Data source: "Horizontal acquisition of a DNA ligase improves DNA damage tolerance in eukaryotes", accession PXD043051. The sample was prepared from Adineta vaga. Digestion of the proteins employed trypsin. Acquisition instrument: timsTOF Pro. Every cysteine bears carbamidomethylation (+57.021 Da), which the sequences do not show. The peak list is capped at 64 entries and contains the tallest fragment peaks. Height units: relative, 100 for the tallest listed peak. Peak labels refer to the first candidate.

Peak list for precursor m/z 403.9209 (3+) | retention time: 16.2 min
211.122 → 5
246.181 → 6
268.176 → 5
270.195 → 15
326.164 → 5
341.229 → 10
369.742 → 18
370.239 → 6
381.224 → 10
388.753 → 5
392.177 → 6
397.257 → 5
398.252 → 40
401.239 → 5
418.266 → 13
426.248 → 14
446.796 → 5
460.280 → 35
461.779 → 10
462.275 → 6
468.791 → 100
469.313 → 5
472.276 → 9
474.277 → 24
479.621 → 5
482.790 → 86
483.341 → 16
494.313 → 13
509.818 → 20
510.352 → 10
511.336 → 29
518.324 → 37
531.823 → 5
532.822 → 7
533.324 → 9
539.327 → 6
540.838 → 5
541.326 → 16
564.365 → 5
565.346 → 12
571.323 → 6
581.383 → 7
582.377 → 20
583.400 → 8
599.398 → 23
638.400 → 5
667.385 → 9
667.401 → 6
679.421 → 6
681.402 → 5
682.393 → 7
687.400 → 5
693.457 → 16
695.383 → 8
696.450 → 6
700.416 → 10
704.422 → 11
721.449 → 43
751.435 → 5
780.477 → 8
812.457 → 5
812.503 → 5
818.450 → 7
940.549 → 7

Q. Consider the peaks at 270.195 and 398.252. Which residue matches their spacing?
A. Here the gap is 128.057, a match for glutamine (Q) with its residue mass of 128.059.

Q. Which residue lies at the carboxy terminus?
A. K, lysine.

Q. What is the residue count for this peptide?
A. 10 residues in total.

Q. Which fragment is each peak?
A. 246.181 = y2; 270.195 = b2; 341.229 = internal LAR; 369.742 = b6++; 381.224 = b3-NH3; 398.252 = b3; 418.266 = b7++; 461.779 = y8-H2O++; 462.275 = y8-NH3++; 472.276 = y4; 474.277 = b8-NH3++; 482.790 = b8++; 483.341 = a4; 494.313 = b4-NH3; 511.336 = b4; 518.324 = y9-H2O++; 564.365 = b5-H2O; 565.346 = b5-NH3; 582.377 = b5; 681.402 = y6-H2O; 682.393 = y6-NH3; 721.449 = b6-NH3; 812.503 = y7; 940.549 = y8

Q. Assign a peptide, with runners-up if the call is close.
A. RLQLARPEVK - 0.99

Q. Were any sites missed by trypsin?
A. Cleavage did not occur after R1; the total is 1.